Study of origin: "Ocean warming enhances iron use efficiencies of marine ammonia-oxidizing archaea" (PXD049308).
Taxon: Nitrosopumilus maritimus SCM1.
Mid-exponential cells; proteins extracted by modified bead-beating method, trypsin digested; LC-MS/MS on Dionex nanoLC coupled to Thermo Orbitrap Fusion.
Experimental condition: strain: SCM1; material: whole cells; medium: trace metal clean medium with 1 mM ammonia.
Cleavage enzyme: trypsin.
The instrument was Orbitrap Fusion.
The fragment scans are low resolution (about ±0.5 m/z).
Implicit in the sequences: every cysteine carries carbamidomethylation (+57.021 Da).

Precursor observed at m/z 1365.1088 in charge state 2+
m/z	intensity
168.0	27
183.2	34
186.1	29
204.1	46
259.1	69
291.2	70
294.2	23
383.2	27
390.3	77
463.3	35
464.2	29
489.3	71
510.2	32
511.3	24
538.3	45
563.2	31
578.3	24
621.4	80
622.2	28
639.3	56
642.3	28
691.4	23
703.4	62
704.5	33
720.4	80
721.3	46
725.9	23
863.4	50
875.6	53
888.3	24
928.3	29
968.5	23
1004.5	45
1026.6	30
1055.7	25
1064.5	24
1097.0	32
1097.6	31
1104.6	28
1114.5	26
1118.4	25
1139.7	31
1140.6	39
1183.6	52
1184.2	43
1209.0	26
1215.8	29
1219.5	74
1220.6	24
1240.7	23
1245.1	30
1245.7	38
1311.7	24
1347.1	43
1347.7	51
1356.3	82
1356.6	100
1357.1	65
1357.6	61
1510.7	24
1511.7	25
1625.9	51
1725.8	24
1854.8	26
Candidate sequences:
- FTDGPASAQCN[Deamidated]SHDTLYTALDGTTGK | 55%
- something else | 45%
Observed mass: 2728.203 Da
Identified fragments: y2-H2O 186.1, y2 204.1, y5 463.3, y6 578.3, y7 691.4, y9 863.4, b9 875.6, y17 2+ 928.3, y10 1026.6, y11 1139.7, y23 2+ 1183.6, b12-H2O 1219.5, y12 1240.7, precursor-H2O 2+ 1356.3, y17 1854.8